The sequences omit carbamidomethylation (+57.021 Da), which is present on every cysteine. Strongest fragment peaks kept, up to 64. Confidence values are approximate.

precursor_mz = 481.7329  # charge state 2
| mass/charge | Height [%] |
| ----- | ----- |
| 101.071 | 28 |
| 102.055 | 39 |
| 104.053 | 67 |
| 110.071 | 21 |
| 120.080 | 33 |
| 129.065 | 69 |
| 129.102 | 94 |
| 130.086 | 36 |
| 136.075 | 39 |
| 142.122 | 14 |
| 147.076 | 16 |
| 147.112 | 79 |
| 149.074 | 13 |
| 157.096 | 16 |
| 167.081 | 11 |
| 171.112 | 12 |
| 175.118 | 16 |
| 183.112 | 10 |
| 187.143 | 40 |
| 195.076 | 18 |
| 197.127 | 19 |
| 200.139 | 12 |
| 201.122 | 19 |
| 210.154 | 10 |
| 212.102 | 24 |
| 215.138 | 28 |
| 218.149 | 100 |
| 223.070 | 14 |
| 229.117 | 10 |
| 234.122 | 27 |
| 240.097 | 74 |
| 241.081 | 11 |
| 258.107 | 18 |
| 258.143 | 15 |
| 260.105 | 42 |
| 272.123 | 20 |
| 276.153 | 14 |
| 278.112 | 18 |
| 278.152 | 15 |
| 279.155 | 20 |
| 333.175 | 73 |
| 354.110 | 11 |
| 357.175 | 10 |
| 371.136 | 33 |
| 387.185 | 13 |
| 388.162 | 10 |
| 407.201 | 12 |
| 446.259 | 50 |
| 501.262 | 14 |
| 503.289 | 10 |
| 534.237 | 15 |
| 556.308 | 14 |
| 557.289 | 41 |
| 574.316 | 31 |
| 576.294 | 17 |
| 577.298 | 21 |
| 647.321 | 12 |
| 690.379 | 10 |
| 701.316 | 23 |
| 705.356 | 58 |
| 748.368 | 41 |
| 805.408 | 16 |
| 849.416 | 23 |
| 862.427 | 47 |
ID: EQMQIDAK
How sure: almost certain
Molecular formula: C39H67N11O15S | Share of listed intensity explained: 53% | Bonds covered: 6 of 7 | Observed mass: 961.451 Da
Ion assignments: y2+ = 218.149, y1-H2O+ = 129.102, y1+ = 147.112, b2-H2O+ = 240.097, y3+ = 333.175, immonium M = 104.053, y6+ = 705.356, y4+ = 446.259, internal-QM = 260.105, y5-NH3+ = 557.289, a1+ = 102.055, y1-NH3+ = 130.086, b3-H2O+ = 371.136, y5+ = 574.316, immonium Q = 101.071, y2-NH3+ = 201.122, b2+ = 258.107, y5-H2O+ = 556.308, y2-H2O+ = 200.139, b2-NH3+ = 241.081, internal-QMQ = 388.162, internal-QID = 357.175, internal-ID = 229.117

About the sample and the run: Organism(s): Actinia fragacea. Recorded for this sample: extract: SDT buffer protein extract, trypsin digest. Proteins were subjected to digestion with trypsin. How were the spectra acquired? On Q Exactive HF, using HCD.